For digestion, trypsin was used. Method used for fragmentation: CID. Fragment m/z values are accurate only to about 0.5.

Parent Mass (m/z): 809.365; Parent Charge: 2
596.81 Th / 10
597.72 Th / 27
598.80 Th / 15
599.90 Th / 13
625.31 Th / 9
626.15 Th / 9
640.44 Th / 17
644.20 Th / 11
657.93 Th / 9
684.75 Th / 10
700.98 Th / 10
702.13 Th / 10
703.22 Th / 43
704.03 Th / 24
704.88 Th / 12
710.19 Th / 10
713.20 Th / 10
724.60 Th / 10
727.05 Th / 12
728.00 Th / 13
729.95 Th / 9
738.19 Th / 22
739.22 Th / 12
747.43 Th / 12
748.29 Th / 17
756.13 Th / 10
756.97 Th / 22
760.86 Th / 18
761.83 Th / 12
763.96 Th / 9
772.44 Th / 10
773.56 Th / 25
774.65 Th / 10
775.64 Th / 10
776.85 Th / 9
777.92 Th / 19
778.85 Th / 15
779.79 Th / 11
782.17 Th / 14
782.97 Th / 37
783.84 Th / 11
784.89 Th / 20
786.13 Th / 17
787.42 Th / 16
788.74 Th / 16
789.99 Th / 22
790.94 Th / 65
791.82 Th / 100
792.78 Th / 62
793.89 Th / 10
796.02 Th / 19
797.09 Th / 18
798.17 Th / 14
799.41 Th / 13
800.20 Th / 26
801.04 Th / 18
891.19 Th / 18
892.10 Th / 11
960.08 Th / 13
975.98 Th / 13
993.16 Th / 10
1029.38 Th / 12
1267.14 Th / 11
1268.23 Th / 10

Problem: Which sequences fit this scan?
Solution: SHFVEAGYTFQTGSS
Certainty: high, 99%
Not ruled out: none close

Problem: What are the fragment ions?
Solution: 626.15 y6

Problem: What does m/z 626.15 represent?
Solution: mz=626.15; ion=y6; description=the last 6 residues (FQTGSS), charge 1+

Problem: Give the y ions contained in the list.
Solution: y6.

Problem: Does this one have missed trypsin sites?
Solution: There are none.